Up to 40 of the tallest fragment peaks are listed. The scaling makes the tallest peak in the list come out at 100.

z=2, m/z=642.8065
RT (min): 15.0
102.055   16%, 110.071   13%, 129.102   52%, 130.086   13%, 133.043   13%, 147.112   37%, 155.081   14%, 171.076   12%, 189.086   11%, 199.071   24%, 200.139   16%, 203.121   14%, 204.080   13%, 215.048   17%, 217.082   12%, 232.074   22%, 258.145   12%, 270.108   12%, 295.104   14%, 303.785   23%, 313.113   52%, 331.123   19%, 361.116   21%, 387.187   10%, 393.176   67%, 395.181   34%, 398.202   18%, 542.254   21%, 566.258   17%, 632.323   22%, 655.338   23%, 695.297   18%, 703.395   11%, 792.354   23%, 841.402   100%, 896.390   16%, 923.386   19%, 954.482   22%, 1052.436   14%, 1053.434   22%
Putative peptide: ESNIGELHEEK
P(correct): 0.99
Modifications: none
Calculated monoisotopic mass: 1283.5994 Da
Mass error: -0.7 ppm
Intensity explained: 48%
From protein: Major antigen-like (LOC116302483, A0A6P8IMP2)
Location: 2775-2785
Neutral mass: 1283.598 Da
Order not fixed by the main ion series: E1-S2, G5-E6, H8-E10
Peak labels: 841.402: y(7), 313.113: b(3)-H2O, 129.102: y(1)-H2O, 147.112: y(1), 199.071: b(2)-H2O, 655.338: y(5), 954.482: y(8), 542.254: y(4), 331.123: b(3), 102.055: a(1), 110.071: immonium H, 130.086: y(1)-NH3, 258.145: y(2)-H2O, 217.082: b(2), 189.086: a(2), 387.187: y(3)-H2O
Probable co-eluting peptide: AC[+57.0215]EMC[+57.0215]GPETTK, 2+, precursor 642.26. Ions: 232.074: b(2), 361.116: b(3), 632.323: y(6), 792.354: y(7), 923.386: y(8), 1052.436: y(9)

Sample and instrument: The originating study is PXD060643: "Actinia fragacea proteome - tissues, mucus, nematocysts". The sample material stems from Actinia fragacea. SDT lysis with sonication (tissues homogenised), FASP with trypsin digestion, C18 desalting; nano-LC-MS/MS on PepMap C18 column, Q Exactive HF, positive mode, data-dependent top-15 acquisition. The sample: extract: SDT buffer protein extract, trypsin digest. Protein cleavage by trypsin. Mass spectrometer: Q Exactive HF. Fragmentation method: HCD.